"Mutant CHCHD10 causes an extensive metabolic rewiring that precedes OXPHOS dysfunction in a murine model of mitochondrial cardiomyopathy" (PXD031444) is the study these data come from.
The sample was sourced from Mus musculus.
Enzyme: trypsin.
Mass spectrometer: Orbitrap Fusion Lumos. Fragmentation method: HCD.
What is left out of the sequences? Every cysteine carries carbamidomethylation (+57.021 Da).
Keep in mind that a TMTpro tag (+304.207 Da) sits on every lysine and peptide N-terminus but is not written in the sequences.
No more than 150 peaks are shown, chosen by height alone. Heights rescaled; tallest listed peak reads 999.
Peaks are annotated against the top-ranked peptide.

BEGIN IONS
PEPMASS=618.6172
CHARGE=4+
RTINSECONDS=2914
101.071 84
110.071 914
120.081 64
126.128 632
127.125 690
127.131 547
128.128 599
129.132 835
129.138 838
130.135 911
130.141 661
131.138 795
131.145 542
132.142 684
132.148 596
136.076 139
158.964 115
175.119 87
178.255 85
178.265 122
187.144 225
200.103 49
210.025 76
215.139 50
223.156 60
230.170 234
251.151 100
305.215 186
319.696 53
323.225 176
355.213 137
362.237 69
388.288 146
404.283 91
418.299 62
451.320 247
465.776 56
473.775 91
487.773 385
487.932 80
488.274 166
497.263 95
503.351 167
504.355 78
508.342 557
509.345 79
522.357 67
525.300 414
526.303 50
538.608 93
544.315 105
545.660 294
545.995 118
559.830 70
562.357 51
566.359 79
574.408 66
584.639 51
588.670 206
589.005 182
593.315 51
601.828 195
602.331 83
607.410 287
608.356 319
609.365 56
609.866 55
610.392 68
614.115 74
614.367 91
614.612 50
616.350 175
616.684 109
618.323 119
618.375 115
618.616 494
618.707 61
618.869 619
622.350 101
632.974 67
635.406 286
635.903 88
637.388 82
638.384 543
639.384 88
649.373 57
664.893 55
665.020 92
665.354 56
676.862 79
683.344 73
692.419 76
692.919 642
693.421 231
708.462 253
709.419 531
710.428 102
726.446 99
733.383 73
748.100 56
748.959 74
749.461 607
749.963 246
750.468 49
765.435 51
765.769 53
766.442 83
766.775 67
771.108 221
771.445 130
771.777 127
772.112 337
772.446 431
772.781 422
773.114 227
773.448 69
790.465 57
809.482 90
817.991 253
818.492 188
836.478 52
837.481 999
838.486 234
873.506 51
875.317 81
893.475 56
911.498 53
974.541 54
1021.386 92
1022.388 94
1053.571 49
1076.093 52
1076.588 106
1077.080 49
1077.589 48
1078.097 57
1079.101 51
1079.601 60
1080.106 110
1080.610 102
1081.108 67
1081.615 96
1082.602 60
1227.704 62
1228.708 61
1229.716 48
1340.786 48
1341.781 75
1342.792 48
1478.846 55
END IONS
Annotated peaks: [(101.071, "Imm-Q"), (110.071, "Imm-H"), (126.128, "reporter ion"), (127.125, "reporter ion"), (127.131, "reporter ion"), (128.128, "reporter ion"), (129.132, "reporter ion"), (129.138, "reporter ion"), (130.135, "reporter ion"), (130.141, "reporter ion"), (131.138, "reporter ion"), (131.145, "reporter ion"), (132.142, "reporter ion"), (132.148, "reporter ion"), (136.076, "Imm-Y"), (200.103, "internal AQ"), (223.156, "internal HL-CO"), (251.151, "internal HL"), (305.215, "whole tag"), (362.237, "b1+"), (451.320, "y1+"), (487.773, "b6++"), (488.274, "b6++ 13C"), (508.342, "y2+"), (509.345, "y2+ 13C"), (525.300, "b2+"), (526.303, "b2+ 13C"), (544.315, "b7++"), (545.660, "b9+++"), (545.995, "b9+++ 13C"), (588.670, "b10+++"), (589.005, "b10+++ 13C"), (593.315, "b8-NH3++"), (601.828, "b8++"), (602.331, "b8++ 13C"), (607.410, "y3+"), (610.392, "a3+"), (614.115, "precursor-H2O++++"), (614.367, "precursor-H2O++++ 13C"), (618.616, "precursor++++"), (618.869, "precursor++++ 13C"), (622.350, "b11+++"), (635.406, "y6++"), (635.903, "y6++ 13C"), (638.384, "b3+"), (639.384, "b3+ 13C"), (692.919, "y7++"), (693.421, "y7++ 13C"), (708.462, "y4+"), (709.419, "b4+"), (710.428, "b4+ 13C"), (749.461, "y8++"), (749.963, "y8++ 13C"), (750.468, "y8++ 13C2"), (790.465, "internal LDKE"), (809.482, "y9-NH3++"), (837.481, "b5+"), (838.486, "b5+ 13C"), (974.541, "b6+")]
Match: GYIAQHLDKETVGK [secure, 99%]
Mods: only the fixed ones; Precursor mass error: +1.3 ppm; Bonds covered: 13 of 13; Source protein: Arginine-hydroxylase NDUFAF5, mitochondrial (Ndufaf5, A2APY7); Neutral mass: 2470.440 Da; Residues the ladder does not order: none